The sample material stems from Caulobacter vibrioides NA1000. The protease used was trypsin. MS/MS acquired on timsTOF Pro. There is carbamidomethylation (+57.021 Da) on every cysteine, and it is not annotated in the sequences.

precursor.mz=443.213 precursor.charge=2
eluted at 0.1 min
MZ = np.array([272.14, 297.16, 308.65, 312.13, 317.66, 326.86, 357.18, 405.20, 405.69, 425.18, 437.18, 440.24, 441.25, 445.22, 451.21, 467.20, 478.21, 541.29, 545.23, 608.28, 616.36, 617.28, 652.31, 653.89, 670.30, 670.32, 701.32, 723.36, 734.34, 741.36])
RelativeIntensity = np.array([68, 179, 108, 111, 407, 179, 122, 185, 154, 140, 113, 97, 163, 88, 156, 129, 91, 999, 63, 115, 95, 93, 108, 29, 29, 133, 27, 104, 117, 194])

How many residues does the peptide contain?
Residue count: 9.

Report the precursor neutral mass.
884.411 Da, which is the difference m/z − 1.00728 multiplied by 2.

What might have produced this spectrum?
GSAETGHAR
Certainty: 99%

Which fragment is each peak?
* 405.69 = y8-H2O^2
* 425.18 = internal ETGH
* 440.24 = y4
* 541.29 = y5
* 652.31 = y6-H2O
* 670.32 = y6
* 723.36 = y7-H2O
* 741.36 = y7

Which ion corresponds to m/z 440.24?
At m/z 440.24 the ion is y4, which denotes the last 4 residues (GHAR), charge 1+.

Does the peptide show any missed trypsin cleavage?
None present.

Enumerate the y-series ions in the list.
y4, y5, y6 and y7.

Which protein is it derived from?
LexA-related transcriptional repressor (CCNA_00080, A0A0H3C567), residues 44 to 52.